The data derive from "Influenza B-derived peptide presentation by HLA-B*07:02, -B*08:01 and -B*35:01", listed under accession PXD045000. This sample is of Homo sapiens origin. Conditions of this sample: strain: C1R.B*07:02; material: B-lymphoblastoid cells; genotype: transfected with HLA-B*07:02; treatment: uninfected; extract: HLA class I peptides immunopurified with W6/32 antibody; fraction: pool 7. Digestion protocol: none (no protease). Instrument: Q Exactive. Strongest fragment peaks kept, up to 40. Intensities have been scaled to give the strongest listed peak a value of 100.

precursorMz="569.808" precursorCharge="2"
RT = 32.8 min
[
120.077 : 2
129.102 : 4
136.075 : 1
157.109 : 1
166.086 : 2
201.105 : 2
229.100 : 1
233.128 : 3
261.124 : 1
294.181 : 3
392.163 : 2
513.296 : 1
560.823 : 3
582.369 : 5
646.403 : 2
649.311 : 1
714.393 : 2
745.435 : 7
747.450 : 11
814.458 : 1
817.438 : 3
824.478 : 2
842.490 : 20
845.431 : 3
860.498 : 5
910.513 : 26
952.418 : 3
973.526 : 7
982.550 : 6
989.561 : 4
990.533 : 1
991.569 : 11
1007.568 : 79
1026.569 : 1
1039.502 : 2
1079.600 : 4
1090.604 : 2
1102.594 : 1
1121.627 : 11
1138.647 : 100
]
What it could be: {"MPYTRPVKF": "99%"}
Elemental formula: C54H83N13O12S | Calculated mass: 1137.6005 Da | Intensity explained: 45% | Protein match: WD repeat-containing protein 44 (WDR44, Q5JSH3) | Protein's organism: Homo sapiens | Precursor neutral mass: 1137.601 Da | Order not fixed by the main ion series: P6-V7
Identified fragments: y1 +F (166.086) | y2 +K (294.181) | y5 +RPV (646.403) | y6 +T (747.450) | y7 +Y (910.513) | y8 +P (1007.568) | b2 +MP (229.100) | b3 +Y (392.163) | b5 +TR (649.311) | b7 +PV (845.431) | b8 +K (973.526) | y8-H2O (989.561) | y8-NH3 (990.533) | a2 (201.105) | a7 (817.438) | internal PY-CO (233.128) | internal PY (261.124) | internal PYTRPV (714.393) | Imm-Y (136.075)